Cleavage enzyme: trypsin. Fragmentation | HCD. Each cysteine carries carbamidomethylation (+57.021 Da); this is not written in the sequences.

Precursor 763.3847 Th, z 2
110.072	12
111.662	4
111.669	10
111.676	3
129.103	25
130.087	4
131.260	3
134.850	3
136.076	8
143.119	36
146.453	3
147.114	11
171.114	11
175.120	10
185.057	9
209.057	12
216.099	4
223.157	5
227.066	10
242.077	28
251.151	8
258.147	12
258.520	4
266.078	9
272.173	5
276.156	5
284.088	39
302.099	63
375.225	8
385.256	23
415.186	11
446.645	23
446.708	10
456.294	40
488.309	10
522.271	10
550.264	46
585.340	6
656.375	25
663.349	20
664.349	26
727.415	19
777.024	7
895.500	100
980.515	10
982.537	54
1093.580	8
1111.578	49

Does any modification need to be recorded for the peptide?
Yes, this peptide carries acetylation on the N-terminus.

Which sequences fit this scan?
[+42.0106]-DSGLESPAAAEAPLR (almost certain, 99%)

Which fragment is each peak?
int GL-CO (143.119), int GL (171.114), y1 (175.120), b2-H2O (227.066), int SGL (258.147), b3-H2O (284.088), b3 (302.099), y3 (385.256), b4 (415.186), y4 (456.294), y5 (585.340), y6 (656.375), y7 (727.415), y9 (895.500), y10 (982.537), y11-H2O (1093.580), y11 (1111.578)

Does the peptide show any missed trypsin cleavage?
Missed sites: 0.